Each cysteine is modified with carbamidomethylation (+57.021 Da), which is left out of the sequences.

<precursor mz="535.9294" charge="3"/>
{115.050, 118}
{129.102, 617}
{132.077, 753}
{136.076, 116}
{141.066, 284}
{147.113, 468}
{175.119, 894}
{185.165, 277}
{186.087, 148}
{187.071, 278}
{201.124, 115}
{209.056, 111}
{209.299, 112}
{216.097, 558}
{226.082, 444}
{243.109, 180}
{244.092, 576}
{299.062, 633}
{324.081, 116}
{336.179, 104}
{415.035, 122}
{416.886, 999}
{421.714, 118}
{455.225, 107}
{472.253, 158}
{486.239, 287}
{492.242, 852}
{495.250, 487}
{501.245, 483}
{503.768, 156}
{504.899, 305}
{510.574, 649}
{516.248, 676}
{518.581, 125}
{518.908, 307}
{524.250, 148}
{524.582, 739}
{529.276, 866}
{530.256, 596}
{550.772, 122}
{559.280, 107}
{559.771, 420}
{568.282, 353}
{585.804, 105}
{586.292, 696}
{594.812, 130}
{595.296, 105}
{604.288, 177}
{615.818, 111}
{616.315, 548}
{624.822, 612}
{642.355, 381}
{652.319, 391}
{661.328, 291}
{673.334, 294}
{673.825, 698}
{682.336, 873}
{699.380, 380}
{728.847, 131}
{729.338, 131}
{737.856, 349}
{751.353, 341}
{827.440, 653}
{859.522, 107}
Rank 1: NQDLEFERNRER [probable, 90%]
Elemental formula: C65H104N24O24; Calculated monoisotopic mass: 1604.7655 Da; Precursor mass error: +0.5 ppm; Organism: Homo sapiens; Neutral mass: 1604.766 Da
Assigned peaks: y1 = 175.119; b2-NH3 = 226.082; b2 = 243.109; y9³⁺ = 416.886; y6-NH3²⁺ = 421.714; y10³⁺ = 455.225; y7-NH3²⁺ = 495.250; y7²⁺ = 503.768; p-NH3³⁺ = 530.256; y8-H2O²⁺ = 559.280; y8-NH3²⁺ = 559.771; y8²⁺ = 568.282; y9-H2O²⁺ = 615.818; y9-NH3²⁺ = 616.315; y9²⁺ = 624.822; y10-H2O²⁺ = 673.334; y10-NH3²⁺ = 673.825; y10²⁺ = 682.336; y11-NH3²⁺ = 737.856

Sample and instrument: Source organism: Homo sapiens. Sample conditions: run type: fraction series; material: kidney cortex biopsy, pooled; fraction: gel slice 08. Proteolysis: trypsin. Measured on Q Exactive HF.